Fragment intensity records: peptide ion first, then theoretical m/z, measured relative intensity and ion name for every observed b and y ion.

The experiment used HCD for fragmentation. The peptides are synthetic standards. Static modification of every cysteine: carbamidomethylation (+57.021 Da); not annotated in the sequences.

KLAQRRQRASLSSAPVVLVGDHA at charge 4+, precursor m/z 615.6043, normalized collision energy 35
227.114	609	y2
242.186	30	b2
249.619	10	y5++
306.161	30	y6++
313.223	10	b3
342.141	130	y3
355.695	20	y7++
399.162	589	y4
441.282	160	b4
453.756	120	y9++
465.948	40	b12+++
494.959	200	b13+++
498.231	699	y5
518.638	739	b14+++
550.989	539	b15+++
584.011	370	b16+++
611.315	569	y6
617.034	180	b17+++
654.729	20	b18+++
698.418	30	b12++
710.383	430	y7
741.934	90	b13++
745.101	20	b21+++
777.453	999	b14++
809.452	120	y8
825.979	30	b15++
875.513	410	b16++
906.504	50	y9
925.048	150	b17++
981.590	40	b18++

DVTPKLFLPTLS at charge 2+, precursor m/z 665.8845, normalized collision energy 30
215.103	569	b2
219.134	470	y2
316.150	280	b3
320.182	50	y3
417.234	819	y4
457.771	40	b8++
556.821	40	b10++
654.382	170	b6
801.451	370	b7
914.535	999	b8
1011.587	50	b9
1015.619	200	y9
1112.635	330	b10
1116.666	80	y10

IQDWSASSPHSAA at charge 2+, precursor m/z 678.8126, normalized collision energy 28
161.092	100	y2
242.150	769	b2
357.177	519	b3
385.183	110	y4
482.236	420	y5
543.256	90	b4
569.268	190	y6
622.271	90	y12++
656.300	290	y7
727.337	360	y8
814.369	589	y9
1000.448	340	y10
1115.475	999	y11

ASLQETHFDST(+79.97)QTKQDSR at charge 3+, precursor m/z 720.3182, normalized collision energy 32
159.076	110	b2
175.119	70	y1
262.151	999	y2
367.693	50	y6++
377.178	70	y3
400.219	50	b4
505.237	170	y4
529.262	70	b5
633.331	160	y5
734.379	200	y6
765.323	50	y12++
767.368	100	b7
815.846	60	y13++
862.438	40	y7
880.368	50	y14++
914.437	50	b8
1029.464	180	b9

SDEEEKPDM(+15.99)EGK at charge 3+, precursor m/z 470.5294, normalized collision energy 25
147.113	20	y1
203.066	539	b2
204.134	110	y2
332.109	70	b3
333.177	20	y3
346.650	100	y6++
410.697	90	y7++
461.151	20	b4
475.218	210	y8++
480.212	60	y4
539.740	360	y9++
590.194	10	b5
604.261	999	y10++
661.774	519	y11++
692.292	350	y6
820.387	40	y7
949.430	30	y8

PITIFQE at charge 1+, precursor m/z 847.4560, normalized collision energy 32
211.144	320	b2
312.192	999	b3
423.187	100	y3
425.276	240	b4
572.344	110	b5

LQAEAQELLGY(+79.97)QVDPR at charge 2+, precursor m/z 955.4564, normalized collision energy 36
175.119	110	y1
242.150	140	b2
272.172	999	y2
313.187	60	b3
442.230	30	b4
914.377	100	y7
1027.461	50	y8
1140.545	30	y9

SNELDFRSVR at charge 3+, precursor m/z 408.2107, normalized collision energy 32
175.119	110	y1
202.082	80	b2
259.164	20	y4++
274.187	10	y2
331.125	20	b3
332.698	999	y5++
361.219	70	y3
390.212	290	y6++
446.754	160	y7++
511.275	260	y8++
568.296	100	y9++

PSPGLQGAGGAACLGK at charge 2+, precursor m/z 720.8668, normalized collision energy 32
147.113	50	y1
185.092	70	b2
204.134	130	y2
317.218	80	y3
339.166	40	b4
452.250	40	b5
477.249	100	y4
495.245	20	y11++
548.286	60	y5
551.787	20	y12++
580.309	40	b6
619.323	40	y6
628.824	999	y14++
672.340	80	y15++
676.345	60	y7
708.367	20	b8
733.366	240	y8
804.403	110	y9
861.425	480	y10
893.448	20	b11
964.485	20	b12
989.483	160	y11
1102.567	50	y12
1124.515	20	b13
1159.589	110	y13
1256.642	100	y14
1343.674	30	y15

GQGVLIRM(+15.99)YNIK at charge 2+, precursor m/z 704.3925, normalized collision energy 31
147.113	999	y1
186.087	909	b2
243.109	869	b3
260.197	599	y2
342.177	370	b4
374.240	190	y3
455.261	130	b5
533.807	90	y8++
537.303	120	y4
568.345	40	b6
574.798	170	b10++
583.342	100	y9++
611.852	310	y10++
631.340	70	b11++
675.882	60	y11++
684.339	40	y5
724.446	210	b7
840.440	230	y6
871.482	140	b8
953.524	240	y7
1034.545	210	b9
1066.608	480	y8
1148.588	719	b10
1222.698	300	y10
1261.672	330	b11

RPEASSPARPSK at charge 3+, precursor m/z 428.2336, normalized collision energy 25
328.198	999	y6++
371.714	222	y7++
454.241	222	b4
541.273	444	b5
558.336	222	y5
568.794	444	b11++
628.305	666	b6
655.389	888	y6

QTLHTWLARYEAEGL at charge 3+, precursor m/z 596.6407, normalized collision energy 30
132.102	899	y1
189.123	999	y2
230.114	70	b2
318.166	20	y3
343.198	40	b3
389.203	20	y4
480.257	70	b4
554.307	40	b9++
581.304	80	b5
635.838	20	b10++
700.359	200	b11++
735.878	240	b12++
800.399	230	b13++
828.910	260	b14++
830.428	50	y14++
837.410	30	y7
880.468	20	b7
908.447	110	y8
1021.531	70	y9
1207.611	20	y10

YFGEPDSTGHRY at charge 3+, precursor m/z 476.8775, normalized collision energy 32
182.081	110	y1
238.124	40	y3++
266.635	20	y4++
311.139	80	b2
317.159	20	y5++
338.182	50	y2
360.675	90	y6++
368.160	40	b3
418.188	50	y7++
466.715	999	y8++
475.241	90	y3
497.203	20	b4
532.263	270	y4
559.747	50	y10++
633.310	190	y5
720.342	420	y6
835.369	330	y7
932.422	539	y8
1118.486	30	y10